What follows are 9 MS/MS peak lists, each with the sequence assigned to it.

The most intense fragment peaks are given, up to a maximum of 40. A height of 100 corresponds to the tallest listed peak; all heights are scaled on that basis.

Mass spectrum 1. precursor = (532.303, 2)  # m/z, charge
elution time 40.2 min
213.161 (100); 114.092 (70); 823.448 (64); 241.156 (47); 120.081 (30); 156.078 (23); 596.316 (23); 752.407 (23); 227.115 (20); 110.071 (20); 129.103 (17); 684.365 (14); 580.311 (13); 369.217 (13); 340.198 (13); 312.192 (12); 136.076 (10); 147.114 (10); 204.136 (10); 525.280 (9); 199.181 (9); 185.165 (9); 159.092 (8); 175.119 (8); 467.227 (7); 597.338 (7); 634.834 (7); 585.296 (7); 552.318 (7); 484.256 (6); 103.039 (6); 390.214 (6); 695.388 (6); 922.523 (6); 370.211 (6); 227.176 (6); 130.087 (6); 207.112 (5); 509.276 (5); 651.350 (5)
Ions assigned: Imm-H 110.07; a1 114.09; y1 156.08; a2 213.16; y2 227.12; b2 241.16; b3 312.19; y3 340.20; b4 369.22; int. ANAL 370.21; y5 525.28; y6 596.32; y7 695.39; y8 752.41; y9 823.45; y10 922.52
Call: (+42.01)-VVAGVANALAH, probability 99%
Molecular formula: C47H78N14O14

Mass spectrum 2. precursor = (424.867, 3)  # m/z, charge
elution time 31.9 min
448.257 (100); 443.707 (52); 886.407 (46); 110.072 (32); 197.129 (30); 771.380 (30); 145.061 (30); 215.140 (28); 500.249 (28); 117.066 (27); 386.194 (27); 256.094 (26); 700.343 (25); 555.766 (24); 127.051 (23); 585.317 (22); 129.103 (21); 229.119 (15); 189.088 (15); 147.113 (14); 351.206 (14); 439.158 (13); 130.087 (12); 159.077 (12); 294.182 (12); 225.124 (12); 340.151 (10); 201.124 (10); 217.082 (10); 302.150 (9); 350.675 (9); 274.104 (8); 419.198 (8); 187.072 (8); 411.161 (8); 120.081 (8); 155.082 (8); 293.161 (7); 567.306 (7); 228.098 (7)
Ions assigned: Imm-H 110.07; a2 117.07; Imm-F 120.08; b2-H2O 127.05; y1-H2O 129.10; y1-NH3 130.09; b2 145.06; y1 147.11; int. PG 155.08; int. DA-CO 159.08; int. DA 187.07; int. SE-CO 189.09; int. LD-CO 201.12; int. SE 217.08; int. LD 229.12; b3-H2O 256.09; b3 274.10; y5^2 293.16; y2 294.18; int. PGF 302.15; y6^2 350.68; y3 351.21; y7^2 386.19; int. DADH 439.16; y8^2 443.71; y4 448.26; y9^2 500.25; y10-H2O^2 555.77; y5 585.32; y6 700.34; y7 771.38; y8 886.41
Call: GSELDADHPGFK, probability 99%
Molecular formula: C55H81N15O20

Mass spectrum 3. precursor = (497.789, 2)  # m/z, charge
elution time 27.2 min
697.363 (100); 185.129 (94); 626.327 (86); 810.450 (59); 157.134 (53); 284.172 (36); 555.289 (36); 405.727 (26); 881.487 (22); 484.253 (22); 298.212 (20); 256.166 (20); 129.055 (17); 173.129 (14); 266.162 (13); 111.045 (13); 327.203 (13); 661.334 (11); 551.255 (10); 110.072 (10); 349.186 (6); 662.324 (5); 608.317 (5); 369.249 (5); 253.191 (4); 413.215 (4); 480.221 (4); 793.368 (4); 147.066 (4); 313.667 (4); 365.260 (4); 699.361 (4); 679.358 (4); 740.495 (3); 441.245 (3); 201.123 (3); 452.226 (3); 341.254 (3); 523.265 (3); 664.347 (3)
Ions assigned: Imm-H 110.07; a2 157.13; b2 185.13; int. ALA 256.17; y2-H2O 266.16; y2 284.17; b3 298.21; y6^2 313.67; int. ALAA 327.20; a4 341.25; y7^2 349.19; b4 369.25; y8^2 405.73; y3 413.22; y9^2 441.25; y4 484.25; y5 555.29; y6-H2O 608.32; y6 626.33; y7-H2O 679.36; y7 697.36; y8 810.45; y9 881.49
Call: LALAAAAEHK, probability 99%
Molecular formula: C44H75N13O13

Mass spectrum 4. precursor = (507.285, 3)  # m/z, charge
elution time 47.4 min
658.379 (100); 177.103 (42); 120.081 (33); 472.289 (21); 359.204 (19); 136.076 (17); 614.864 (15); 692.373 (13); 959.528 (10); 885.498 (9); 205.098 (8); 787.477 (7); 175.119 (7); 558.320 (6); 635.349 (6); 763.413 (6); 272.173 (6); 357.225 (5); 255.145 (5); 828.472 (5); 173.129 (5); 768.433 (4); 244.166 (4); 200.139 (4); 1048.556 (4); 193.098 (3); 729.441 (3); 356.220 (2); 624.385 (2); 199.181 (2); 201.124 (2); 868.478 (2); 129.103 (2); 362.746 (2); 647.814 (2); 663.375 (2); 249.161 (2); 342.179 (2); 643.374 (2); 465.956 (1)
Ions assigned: Imm-F 120.08; Imm-Y 136.08; int. SI-CO 173.13; y1 175.12; a2 177.10; int. SI 201.12; b2 205.10; y2-NH3 255.15; y2 272.17; y3-NH3 342.18; int. SIR 357.23; y3 359.20; y4 472.29; y10^2 558.32; y11^2 614.86; y5 635.35; y6 692.37; y7 763.41; b8 828.47; b9-NH3 868.48; b9 885.50; y9 959.53; b10 1048.56
Call: GFSIRPVAGYLSPR, probability 98%
Molecular formula: C70H110N20O18

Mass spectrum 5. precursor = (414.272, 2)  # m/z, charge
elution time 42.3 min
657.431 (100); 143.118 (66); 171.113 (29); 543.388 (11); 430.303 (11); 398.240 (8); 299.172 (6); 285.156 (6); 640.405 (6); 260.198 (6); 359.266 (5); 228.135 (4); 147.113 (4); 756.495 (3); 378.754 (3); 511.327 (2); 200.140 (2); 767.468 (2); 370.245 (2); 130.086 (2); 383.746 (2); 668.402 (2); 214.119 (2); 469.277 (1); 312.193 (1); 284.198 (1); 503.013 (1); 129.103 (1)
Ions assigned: y1-H2O 129.10; y1-NH3 130.09; a2 143.12; y1 147.11; b2 171.11; int. NL-CO 200.14; int. VN 214.12; int. NL 228.14; y2 260.20; int. LAV 284.20; b3 285.16; int. NLA 299.17; y3 359.27; a4 370.25; y7^2 378.75; b4 398.24; y4 430.30; b5 469.28; y5 543.39; y6-NH3 640.41; y6 657.43; y7 756.50
Call: AVNLAVLK, probability 99%
Molecular formula: C38H70N10O10

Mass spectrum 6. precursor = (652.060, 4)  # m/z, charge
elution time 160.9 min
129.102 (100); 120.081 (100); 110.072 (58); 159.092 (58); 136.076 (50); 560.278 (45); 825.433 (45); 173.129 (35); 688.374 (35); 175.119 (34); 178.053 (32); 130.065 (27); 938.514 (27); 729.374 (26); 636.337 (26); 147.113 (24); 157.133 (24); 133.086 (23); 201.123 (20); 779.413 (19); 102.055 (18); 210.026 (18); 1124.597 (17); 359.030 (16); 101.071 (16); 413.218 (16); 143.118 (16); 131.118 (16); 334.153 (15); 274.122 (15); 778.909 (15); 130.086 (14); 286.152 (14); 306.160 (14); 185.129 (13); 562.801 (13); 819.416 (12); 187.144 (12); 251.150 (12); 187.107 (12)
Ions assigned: Imm-Q 101.07; Imm-E 102.06; Imm-H 110.07; Imm-F 120.08; Imm-W 159.09; y1 175.12; int. SV 187.11; int. LH 251.15; b2 274.12; y2-NH3 286.15; int. WF-CO 306.16; int. WF 334.15; y7^2 413.22; y5 560.28; y9^2 562.80; y10^2 636.34; y6 688.37; y11^2 729.37; y12^2 778.91; y12^2 M+1 779.41; y7 825.43; y8 938.51; y9 1124.60
Call: IC(+57.02)EEDN(+0.98)TSVVWFWLHKGEAQR, probability 90% / IC(+57.02)EEDNTSVVWFWLHKGEAQR at M+1, probability 10%
Molecular formula: C116H169N31O36S

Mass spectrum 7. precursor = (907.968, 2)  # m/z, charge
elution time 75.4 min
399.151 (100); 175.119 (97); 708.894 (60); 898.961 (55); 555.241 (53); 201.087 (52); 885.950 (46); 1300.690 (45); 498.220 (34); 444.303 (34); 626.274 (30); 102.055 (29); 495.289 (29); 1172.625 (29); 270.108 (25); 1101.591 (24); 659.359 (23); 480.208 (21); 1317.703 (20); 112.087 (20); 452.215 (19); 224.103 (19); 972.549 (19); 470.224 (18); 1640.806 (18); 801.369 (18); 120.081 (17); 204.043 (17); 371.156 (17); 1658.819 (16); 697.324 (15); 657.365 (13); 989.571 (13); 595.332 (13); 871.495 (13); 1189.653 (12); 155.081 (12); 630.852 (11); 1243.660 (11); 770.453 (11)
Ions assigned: Imm-E 102.06; Imm-R-NH3 112.09; y1 175.12; int. AE 201.09; b3 270.11; a4 371.16; b4 399.15; y3 444.30; a5 470.22; b5-H2O 480.21; y8^2 495.29; b5 498.22; b6 555.24; y10^2 595.33; b7 626.27; y11^2 630.85; y5-NH3 657.37; y12^2 659.36; b8 697.32; y13^2 708.89; y6-NH3 770.45; y7-NH3 871.50; precursor-H2O^2 898.96; y8-NH3 972.55; y8 989.57; y9-NH3 1101.59; y10-NH3 1172.63; y10 1189.65; y11-NH3 1243.66; y12-NH3 1300.69; y12 1317.70; b16 1640.81
Call: (-17.03)-QSAEVGAAETTLTELRR, probability 99%
Molecular formula: C75H127N23O29

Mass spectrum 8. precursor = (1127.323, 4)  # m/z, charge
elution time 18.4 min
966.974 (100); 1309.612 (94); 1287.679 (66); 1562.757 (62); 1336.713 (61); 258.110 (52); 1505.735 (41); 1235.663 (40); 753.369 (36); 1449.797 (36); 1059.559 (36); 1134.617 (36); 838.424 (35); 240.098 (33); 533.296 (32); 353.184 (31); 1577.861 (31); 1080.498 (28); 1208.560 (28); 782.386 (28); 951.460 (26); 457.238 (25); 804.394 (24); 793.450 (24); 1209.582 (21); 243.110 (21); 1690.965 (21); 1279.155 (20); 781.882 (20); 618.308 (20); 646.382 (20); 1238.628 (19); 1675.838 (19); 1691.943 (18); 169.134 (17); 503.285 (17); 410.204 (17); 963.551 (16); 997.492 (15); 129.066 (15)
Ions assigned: int. TLNQ 457.24; y5 533.30; y6 646.38; y7 793.45; y9 963.55; y20^2 1059.56; y11 1134.62; y12 1235.66; b33^3 1238.63; y24-NH3^2 1279.16; y24^2 1287.68; y13 1336.71; y14 1449.80; y15 1577.86
Call: (+42.01)-EIPEAQIHEGFQELLRTLNQPDSQLQLTTGNGLFLSEGLK, probability 90%
Molecular formula: C199H317N53O66

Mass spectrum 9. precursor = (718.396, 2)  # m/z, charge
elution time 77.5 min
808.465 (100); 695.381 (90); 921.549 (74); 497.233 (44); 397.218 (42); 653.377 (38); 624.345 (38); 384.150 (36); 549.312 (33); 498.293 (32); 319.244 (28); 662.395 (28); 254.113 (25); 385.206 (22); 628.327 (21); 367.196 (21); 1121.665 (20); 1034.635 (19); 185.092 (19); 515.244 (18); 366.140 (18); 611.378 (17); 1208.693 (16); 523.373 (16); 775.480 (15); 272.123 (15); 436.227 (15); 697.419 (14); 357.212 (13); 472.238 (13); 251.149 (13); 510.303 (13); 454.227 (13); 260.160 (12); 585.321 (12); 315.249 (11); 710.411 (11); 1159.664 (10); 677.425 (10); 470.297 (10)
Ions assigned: int. PS 185.09; int. LH 251.15; int. PSS-H2O 254.11; y2 260.16; int. PSS 272.12; b4-H2O 384.15; int. PSSL 385.21; y3 397.22; int. ANLH 436.23; b5-H2O 497.23; int. PSSLL 498.29; y4 510.30; b5 515.24; int. PSSLLI 611.38; y5 624.35; b6 628.33; y12^2 653.38; y6 695.38; y7 808.47; y8 921.55; y9 1034.64; y10 1121.67; y11 1208.69
Call: (+43.01)-SPSSLLIANLHLQ, probability 99%
Molecular formula: C63H106N18O20

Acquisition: This one is from Homo sapiens. Note that fragmentation was by HCD.